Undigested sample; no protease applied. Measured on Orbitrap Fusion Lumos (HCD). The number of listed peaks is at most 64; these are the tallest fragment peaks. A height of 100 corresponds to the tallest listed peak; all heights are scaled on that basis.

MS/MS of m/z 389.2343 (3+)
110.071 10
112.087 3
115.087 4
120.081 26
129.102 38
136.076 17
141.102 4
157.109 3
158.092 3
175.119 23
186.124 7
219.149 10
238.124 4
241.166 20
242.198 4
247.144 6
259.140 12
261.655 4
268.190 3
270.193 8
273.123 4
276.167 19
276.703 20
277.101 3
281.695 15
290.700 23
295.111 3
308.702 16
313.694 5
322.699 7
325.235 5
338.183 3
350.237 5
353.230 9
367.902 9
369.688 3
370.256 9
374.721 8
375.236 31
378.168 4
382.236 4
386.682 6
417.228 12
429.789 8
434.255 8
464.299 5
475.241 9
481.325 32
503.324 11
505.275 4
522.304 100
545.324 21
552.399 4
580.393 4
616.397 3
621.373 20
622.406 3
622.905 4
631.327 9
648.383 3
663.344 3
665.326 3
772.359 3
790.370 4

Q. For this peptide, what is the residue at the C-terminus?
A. R = arginine.

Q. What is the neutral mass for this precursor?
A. The calculation (m/z − 1.00728) × 3 returns 1164.681 Da.

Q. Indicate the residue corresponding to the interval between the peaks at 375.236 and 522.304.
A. Observed 147.068, residue mass 147.068, matched to phenylalanine (F).

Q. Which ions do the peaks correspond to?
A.
175.119 → y1
276.167 → y2
375.236 → y3
522.304 → y4
261.655 → y4^2
621.373 → y5
270.193 → b2
417.228 → b3
545.324 → b4
322.699 → b5^2
157.109 → y1-H2O
158.092 → y1-NH3
259.140 → y2-NH3
505.275 → y4-NH3
353.230 → b3-CH4SO
481.325 → b4-CH4SO
580.393 → b5-CH4SO
313.694 → b5-H2O^2
242.198 → a2
367.902 → prec-CH4SO^3
219.149 → internal-VF-CO
247.144 → internal-VF
112.087 → immonium R-NH3
120.081 → immonium F

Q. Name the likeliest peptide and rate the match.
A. RLM(ox)KVFVTR, probability 0.99

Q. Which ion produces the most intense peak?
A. The annotation at m/z 522.304 is y4, which stands for the last 4 residues (FVTR), charge 1+.

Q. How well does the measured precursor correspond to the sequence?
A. Theory gives m/z 389.2340; the error is then +0.8 ppm.